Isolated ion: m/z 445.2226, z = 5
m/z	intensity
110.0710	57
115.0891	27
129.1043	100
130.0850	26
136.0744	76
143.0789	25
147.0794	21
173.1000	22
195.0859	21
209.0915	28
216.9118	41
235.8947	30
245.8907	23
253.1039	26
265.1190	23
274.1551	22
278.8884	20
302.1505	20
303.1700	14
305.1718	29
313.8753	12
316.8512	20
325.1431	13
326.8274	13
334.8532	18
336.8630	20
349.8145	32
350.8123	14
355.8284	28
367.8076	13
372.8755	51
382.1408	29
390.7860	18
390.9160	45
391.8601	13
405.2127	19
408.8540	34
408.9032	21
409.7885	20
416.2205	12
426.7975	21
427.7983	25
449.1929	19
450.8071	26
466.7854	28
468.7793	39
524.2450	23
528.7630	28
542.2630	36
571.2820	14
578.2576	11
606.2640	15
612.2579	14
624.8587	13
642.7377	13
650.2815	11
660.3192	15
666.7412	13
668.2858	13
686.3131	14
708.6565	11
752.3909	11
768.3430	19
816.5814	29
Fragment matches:
y4: 405.2127
y7 +PIH: 752.3909
b6: 542.2630
y1-NH3: 130.0850
b6-H2O: 524.2450
b7-NH3: 612.2579
H immonium: 110.0710
Interpretation: QAAAEASKKDPSGDNPIHGNSK
Certainty: tentative

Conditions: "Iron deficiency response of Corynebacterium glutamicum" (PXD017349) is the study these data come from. Source species: Corynebacterium glutamicum ATCC 13032. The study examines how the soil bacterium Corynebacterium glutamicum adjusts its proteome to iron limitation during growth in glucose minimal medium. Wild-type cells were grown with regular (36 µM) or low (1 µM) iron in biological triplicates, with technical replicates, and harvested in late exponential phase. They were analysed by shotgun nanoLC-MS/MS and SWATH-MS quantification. Conditions of this sample: strain: ATCC 13032; genotype: wild type; material: cells; medium: glucose minimal medium; time: late exponential phase; treatment: regular iron; dose: 36 µM iron. Digestion: trypsin. Acquisition was done on TripleTOF 6600.